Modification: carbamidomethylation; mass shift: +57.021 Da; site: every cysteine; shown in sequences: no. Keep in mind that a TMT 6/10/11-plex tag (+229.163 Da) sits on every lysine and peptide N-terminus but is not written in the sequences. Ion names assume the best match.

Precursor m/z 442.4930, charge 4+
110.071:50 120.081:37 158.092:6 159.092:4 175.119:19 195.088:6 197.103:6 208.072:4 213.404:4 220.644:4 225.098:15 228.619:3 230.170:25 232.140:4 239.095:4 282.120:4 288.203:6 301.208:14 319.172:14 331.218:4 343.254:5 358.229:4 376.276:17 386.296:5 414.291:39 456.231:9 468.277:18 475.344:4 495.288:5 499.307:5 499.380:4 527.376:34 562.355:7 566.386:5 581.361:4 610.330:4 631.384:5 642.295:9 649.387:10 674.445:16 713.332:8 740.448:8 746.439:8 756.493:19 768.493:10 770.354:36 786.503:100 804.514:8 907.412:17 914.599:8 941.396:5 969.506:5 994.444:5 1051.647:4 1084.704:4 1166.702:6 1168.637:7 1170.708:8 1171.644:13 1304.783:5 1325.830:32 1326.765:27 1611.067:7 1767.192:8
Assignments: 110.071 -> imm(H), 120.081 -> imm(F), 158.092 -> y(1)-NH3+, 175.119 -> y(1)+, 195.088 -> int(HG), 197.103 -> int(SH-CO), 225.098 -> int(SH), 228.619 -> y(4)++, 230.170 -> cleaved tag, 232.140 -> y(2)+, 282.120 -> int(SHG), 301.208 -> b(1)+, 319.172 -> y(3)+, 386.296 -> a(2)+, 414.291 -> b(2)+, 456.231 -> y(4)+, 499.307 -> b(7)++, 499.380 -> a(3)+, 527.376 -> b(3)+, 642.295 -> y(6)+, 674.445 -> b(4)+, 713.332 -> y(7)+, 770.354 -> y(8)+, 907.412 -> y(9)+, 994.444 -> y(10)+
Best candidate: ALIFVSHGAGEHSGR [0.99]
Modifications: only the fixed ones
Molecular formula: C75[13C]4H124N23[15N]O22
Theoretical neutral mass: 1765.9427 Da
Precursor error: +0.1 ppm
Explained intensity: 49%
Bonds covered: 13 of 14
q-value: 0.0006
Protein match: Monoglyceride lipase (MGLL, Q99685)
Protein positions: 43-57
Measured neutral mass: 1765.943 Da
Order not fixed by the main ion series: G10-E11

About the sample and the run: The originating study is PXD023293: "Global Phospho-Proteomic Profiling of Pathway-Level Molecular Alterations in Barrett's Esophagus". organism=Homo sapiens. Sample details: material: esophageal biopsy; multiplexed: Barrett's esophagus, paired adjacent normal and non-Barrett's control biopsies. The sample was digested using trypsin. Tandem mass spectra were obtained on Q Exactive HF-X. Note that fragments of known charge are reported as if singly charged.